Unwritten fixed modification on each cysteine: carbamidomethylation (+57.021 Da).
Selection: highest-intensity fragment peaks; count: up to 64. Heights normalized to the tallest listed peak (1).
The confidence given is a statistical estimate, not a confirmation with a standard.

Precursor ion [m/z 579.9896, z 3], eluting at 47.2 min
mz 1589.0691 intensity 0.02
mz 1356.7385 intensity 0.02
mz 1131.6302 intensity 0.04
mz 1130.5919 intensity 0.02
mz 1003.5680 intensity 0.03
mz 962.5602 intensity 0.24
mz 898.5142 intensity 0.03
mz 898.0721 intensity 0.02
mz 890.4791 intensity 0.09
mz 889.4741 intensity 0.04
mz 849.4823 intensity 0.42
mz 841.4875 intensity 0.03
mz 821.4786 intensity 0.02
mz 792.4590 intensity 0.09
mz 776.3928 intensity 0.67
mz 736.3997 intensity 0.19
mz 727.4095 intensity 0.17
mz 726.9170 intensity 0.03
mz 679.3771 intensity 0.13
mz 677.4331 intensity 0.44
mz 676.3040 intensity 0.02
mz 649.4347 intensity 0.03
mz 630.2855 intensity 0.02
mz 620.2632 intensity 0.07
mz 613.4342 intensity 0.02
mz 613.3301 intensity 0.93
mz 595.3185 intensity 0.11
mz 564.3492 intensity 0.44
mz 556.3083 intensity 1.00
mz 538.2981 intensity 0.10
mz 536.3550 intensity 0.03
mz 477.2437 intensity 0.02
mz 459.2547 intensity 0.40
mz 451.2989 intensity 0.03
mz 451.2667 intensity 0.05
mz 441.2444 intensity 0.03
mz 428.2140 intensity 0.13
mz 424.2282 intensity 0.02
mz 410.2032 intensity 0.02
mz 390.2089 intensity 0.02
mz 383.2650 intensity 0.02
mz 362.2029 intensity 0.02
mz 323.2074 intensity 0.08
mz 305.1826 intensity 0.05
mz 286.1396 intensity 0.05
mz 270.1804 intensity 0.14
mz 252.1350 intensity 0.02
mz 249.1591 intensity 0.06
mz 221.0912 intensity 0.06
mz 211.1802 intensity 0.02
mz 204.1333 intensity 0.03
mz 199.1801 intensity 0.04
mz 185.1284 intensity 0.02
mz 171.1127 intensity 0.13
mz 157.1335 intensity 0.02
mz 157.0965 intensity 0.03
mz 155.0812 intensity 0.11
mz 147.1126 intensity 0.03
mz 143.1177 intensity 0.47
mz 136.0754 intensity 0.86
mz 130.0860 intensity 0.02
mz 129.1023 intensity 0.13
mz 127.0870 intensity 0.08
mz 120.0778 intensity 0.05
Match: GIDPPKGALLYGPPGTGK - secure, 98%
Mods: none
Elemental formula: C80H128N20O23
Mass error: +0.5 ppm
Matched intensity: 78%
From protein: 26S proteasome regulatory subunit 7 homolog (SMACR_00604, A0A8S8ZNW1)
Species: Sordaria macrospora
Specificity: one end was not made by the enzyme
Order not shown by the fragments: G1-I2, P4-A8
Interpreted peaks: 147.11 y(1), 204.13 y(2), 305.18 y(3), 362.20 y(4), 459.25 y(5), 556.31 y(6), 613.33 y(7), 776.39 y(8), 889.47 y(9), 726.92 y(15)++, 171.11 b(2), 286.14 b(3), 736.40 b(8), 849.48 b(9), 962.56 b(10), 129.10 y(1)-H2O, 130.09 y(1)-NH3, 441.24 y(5)-H2O, 538.30 y(6)-H2O, 595.32 y(7)-H2O, 143.12 a(2), 127.09 int(GP-CO), 155.08 int(GP), 157.13 int(AL-CO), 185.13 int(AL), 221.09 int(YG), 252.14 int(GPP), 323.21 int(PPK), 410.20 int(PPGTG), 451.27 int(PPKGA), 564.35 int(PPKGAL), 136.08 Imm-Y

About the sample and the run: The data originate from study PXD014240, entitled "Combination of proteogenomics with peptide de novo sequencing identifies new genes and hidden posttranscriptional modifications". Sample species: Sordaria macrospora. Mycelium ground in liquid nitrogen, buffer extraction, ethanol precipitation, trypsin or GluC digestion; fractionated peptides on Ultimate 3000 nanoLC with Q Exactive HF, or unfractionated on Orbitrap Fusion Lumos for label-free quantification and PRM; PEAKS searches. Sample conditions: strain: R19027 (wild type); genotype: wild type; genome: PRJNA391581; material: mycelium; time: 7 days; medium: BMM liquid medium; method: trypsin digestion, pH 8. The sample was digested using trypsin.